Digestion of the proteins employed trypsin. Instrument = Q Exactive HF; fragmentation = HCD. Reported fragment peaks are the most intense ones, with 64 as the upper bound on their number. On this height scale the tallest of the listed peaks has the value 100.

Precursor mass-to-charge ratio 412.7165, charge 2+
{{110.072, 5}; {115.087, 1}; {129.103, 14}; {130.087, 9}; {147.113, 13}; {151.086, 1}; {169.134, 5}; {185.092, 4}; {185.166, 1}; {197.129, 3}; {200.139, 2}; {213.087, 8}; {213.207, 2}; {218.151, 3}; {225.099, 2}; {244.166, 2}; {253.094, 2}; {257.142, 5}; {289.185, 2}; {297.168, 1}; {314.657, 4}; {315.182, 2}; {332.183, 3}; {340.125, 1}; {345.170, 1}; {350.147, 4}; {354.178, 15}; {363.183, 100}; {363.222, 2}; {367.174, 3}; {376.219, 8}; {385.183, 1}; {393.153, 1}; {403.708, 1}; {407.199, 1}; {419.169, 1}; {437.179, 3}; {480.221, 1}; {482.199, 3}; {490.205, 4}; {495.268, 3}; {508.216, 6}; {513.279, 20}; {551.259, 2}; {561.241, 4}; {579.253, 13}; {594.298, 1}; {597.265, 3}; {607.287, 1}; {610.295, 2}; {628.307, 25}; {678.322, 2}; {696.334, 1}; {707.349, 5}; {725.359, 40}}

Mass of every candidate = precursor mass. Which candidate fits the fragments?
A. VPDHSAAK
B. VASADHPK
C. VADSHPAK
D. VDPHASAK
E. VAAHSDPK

Answer: A (VPDHSAAK). Matches (b and y ions) = 13 for A, 5 for B, 6 for C, 9 for D and 5 for E.

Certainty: 99%
Fragment annotation:
- imm. H, 110.072
- y1-H2O, 129.103
- y1-NH3, 130.087
- y1, 147.113
- a2, 169.134
- int(PD-CO), 185.092
- b2, 197.129
- y2-H2O, 200.139
- int(PD), 213.087
- y2, 218.151
- int(HS), 225.099
- int(DH), 253.094
- y5^2, 257.142
- y3, 289.185
- y6^2, 314.657
- int(DHS), 340.125
- int(PDH), 350.147
- y7-H2O^2, 354.178
- y7^2, 363.183
- int(HSAA), 367.174
- y4, 376.219
- parent-H2O^2, 403.708
- int(PDHS), 437.179
- y5-H2O, 495.268
- int(PDHSA), 508.216
- y5, 513.279
- int(PDHSAA), 579.253
- b6, 607.287
- y6-H2O, 610.295
- y6, 628.307
- b7, 678.322
- y7-H2O, 707.349
- y7, 725.359